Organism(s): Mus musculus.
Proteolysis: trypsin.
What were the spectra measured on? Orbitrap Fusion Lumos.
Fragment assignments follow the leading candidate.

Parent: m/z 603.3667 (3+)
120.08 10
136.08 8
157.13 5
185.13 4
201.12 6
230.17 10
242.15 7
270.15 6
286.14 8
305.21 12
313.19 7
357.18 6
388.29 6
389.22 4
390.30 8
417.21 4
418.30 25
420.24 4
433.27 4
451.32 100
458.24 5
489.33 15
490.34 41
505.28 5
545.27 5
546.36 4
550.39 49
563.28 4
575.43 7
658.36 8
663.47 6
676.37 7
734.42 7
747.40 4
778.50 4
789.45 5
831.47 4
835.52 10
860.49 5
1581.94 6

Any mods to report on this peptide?
Yes (a TMTpro tag on K15).

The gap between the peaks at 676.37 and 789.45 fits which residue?
The spacing of 113.08 matches leucine or isoleucine (L/I), whose residue mass is 113.08.

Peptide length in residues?
Peptide length = 15 residues.

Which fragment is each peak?
y1 at 451.32, y2 at 550.39, y3 at 663.47, y4 at 778.50, y5 at 835.52, b2 at 201.12, b7 at 676.37, b8 at 789.45, b9 at 860.49, b3-18 at 270.15, b4-18 at 417.21, b7-18 at 658.36, AI-28 internal at 157.13, AI internal at 185.13, IGA internal at 242.15, IGD internal at 286.14, GAIA internal at 313.19, AIGD internal at 357.18, FIGA internal at 389.22, imm F at 120.08, tag ion at 305.21

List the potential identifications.
1) LSSFIGAIAIGDLVK(tmtpro) (confident, 99%)

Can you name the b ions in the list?
b2, b7, b8 and b9.